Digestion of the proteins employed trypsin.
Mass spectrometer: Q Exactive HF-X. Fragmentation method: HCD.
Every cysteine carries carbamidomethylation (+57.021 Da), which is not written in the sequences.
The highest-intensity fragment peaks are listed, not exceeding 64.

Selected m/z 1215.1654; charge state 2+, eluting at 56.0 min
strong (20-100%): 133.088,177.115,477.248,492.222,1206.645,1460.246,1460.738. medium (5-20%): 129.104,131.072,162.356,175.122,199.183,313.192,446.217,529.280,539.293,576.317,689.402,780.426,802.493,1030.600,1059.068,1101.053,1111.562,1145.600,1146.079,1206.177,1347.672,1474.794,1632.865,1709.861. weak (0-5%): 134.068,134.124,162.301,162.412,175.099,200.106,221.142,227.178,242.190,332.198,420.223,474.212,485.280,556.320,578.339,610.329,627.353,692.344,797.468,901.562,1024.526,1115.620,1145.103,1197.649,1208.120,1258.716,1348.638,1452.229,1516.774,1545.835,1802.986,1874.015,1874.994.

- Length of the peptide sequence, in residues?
  Residues: 24.

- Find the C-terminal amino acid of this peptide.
  Arginine, R.

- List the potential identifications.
  1. QALKDAGLSASEIDEVILVGGSTR: almost certain, 99%

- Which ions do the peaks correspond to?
  precursor-NH3++ 1206.645
y5+ 477.248
y7+ 689.402
y16+ 1632.865
y6+ 576.317
b3+ 313.192
y14+ 1474.794
b8-NH3+ 780.426
b5-NH3+ 539.293
y8+ 802.493
y10+ 1030.600
y21++ 1059.068
y1+ 175.122
y15+ 1545.835
b6+ 627.353
y22++ 1115.620
y12+ 1258.716
y18+ 1802.986
b2+ 200.106
b5+ 556.320
b8+ 797.468
y19+ 1874.015
b6-NH3+ 610.329
y9+ 901.562
y4+ 420.223

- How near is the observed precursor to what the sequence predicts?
  The error is +14.5 ppm relative to the theoretical m/z of 1215.1477.

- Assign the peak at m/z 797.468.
  Identity of m/z 797.468: b8+ - the first 8 residues (QALKDAGL), charge 1+.

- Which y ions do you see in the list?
  y1, y4, y5, y6, y7, y8, y9, y10, y12, y14, y15, y16, y18, y19, y21 and y22.